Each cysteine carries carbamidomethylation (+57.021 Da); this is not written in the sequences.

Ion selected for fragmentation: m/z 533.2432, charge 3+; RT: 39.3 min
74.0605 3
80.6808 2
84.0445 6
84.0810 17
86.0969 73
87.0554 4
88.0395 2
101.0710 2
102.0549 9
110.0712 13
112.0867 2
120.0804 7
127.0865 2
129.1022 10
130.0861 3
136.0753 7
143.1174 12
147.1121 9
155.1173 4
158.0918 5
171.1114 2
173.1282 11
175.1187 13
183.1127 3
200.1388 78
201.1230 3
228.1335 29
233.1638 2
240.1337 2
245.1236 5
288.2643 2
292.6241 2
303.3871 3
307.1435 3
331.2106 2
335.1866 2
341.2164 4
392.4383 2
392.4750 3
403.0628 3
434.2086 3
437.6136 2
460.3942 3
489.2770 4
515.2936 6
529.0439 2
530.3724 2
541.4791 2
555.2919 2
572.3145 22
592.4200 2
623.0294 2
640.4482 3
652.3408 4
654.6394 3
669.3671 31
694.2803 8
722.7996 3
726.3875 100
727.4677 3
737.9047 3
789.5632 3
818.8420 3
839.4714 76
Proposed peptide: SITTCELVGDQSCK (probable)
Formula: C63H108N18O26S2
Calculated monoisotopic mass: 1596.7124 Da
Bond coverage: 4 of 13
Organism: Schistosoma mansoni
Residues whose order the peaks leave open: S1-I2, T3-V8, G9-S12
What each peak is:
74.0605 3 y1++
80.6808 2 none
84.0445 6 immonium E-H2O
84.0810 17 immonium K-NH3
86.0969 73 immonium L/I
87.0554 4 none
88.0395 2 immonium D
101.0710 2 immonium Q
102.0549 9 immonium E
110.0712 13 none
112.0867 2 none
120.0804 7 none
127.0865 2 none
129.1022 10 y1-H2O
130.0861 3 y1-NH3
136.0753 7 none
143.1174 12 none
147.1121 9 y1
155.1173 4 none
158.0918 5 none
171.1114 2 none
173.1282 11 a2
175.1187 13 none
183.1127 3 b2-H2O
200.1388 78 none
201.1230 3 b2
228.1335 29 none
233.1638 2 none
240.1337 2 none
245.1236 5 none
288.2643 2 none
292.6241 2 none
303.3871 3 none
307.1435 3 y2
331.2106 2 none
335.1866 2 none
341.2164 4 none
392.4383 2 none
392.4750 3 none
403.0628 3 none
434.2086 3 none
437.6136 2 none
460.3942 3 none
489.2770 4 none
515.2936 6 none
529.0439 2 none
530.3724 2 none
541.4791 2 none
555.2919 2 none
572.3145 22 none
592.4200 2 none
623.0294 2 none
640.4482 3 none
652.3408 4 none
654.6394 3 none
669.3671 31 none
694.2803 8 y6
722.7996 3 none
726.3875 100 none
727.4677 3 none
737.9047 3 none
789.5632 3 none
818.8420 3 none
839.4714 76 none

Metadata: The origin of the sample is Schistosoma mansoni. Conditions of this sample: material: esophageal fragment of adult worm; time: adult, 45 days after mouse infection. The digestion used trypsin. Mass spectrometer used: Q Exactive HF.